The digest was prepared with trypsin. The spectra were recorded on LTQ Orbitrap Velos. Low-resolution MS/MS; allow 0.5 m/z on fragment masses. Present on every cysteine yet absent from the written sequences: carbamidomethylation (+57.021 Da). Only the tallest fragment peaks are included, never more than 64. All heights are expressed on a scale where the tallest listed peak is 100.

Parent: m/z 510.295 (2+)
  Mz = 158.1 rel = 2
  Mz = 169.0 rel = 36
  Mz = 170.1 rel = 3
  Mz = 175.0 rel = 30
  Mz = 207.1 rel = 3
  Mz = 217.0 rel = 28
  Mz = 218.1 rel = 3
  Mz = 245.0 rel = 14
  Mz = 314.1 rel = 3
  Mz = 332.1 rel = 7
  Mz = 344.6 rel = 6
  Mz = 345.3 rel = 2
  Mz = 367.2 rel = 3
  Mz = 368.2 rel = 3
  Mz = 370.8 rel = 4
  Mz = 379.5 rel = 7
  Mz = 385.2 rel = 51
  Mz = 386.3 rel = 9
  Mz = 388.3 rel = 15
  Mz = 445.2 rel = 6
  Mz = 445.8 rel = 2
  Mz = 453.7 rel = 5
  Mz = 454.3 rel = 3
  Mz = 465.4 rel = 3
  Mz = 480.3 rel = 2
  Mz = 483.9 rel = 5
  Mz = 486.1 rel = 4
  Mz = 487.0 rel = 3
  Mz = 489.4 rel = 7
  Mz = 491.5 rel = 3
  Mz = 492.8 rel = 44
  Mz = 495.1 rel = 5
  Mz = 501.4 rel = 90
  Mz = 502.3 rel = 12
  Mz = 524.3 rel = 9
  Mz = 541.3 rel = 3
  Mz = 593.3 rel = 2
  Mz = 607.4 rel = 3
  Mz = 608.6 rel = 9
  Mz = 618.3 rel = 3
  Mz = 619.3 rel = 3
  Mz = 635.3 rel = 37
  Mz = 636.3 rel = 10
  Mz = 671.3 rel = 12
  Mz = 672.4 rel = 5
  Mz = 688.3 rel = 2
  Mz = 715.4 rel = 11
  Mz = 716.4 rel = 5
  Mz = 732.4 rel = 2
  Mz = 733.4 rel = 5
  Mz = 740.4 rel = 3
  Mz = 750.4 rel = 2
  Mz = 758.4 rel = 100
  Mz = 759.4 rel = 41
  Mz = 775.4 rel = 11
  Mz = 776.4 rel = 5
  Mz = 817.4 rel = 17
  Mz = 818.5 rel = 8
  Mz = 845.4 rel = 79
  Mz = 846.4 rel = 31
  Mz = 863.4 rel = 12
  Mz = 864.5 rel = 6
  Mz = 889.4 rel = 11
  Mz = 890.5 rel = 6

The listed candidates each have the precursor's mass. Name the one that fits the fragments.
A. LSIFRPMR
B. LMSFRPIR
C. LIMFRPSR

The answer is B.

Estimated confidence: almost certain
Assignments: y1 (175.0) | y3 (385.2) | y4 (541.3) | y5 (688.3) | y5++ (344.6) | y6 (775.4) | y6++ (388.3) | y7++ (453.7) | b2 (245.0) | b3 (332.1) | b5 (635.3) | b6 (732.4) | b7 (845.4) | y1-NH3 (158.1) | y3-H2O (367.2) | y3-NH3 (368.2) | y4-NH3 (524.3) | y5-NH3 (671.3) | y6-NH3 (758.4) | y7-NH3 (889.4) | b3-H2O (314.1) | b5-NH3 (618.3) | b6-NH3 (715.4) | a2 (217.0) | a7 (817.4) | precursor-H2O++ (501.4) | y3 M+1 (386.3) | b5 M+1 (636.3) | y5-NH3 M+1 (672.4) | b6-NH3 M+1 (716.4) | y6-NH3 M+1 (759.4) | y6 M+1 (776.4) | b7 M+1 (846.4) | y7-NH3 M+1 (890.5)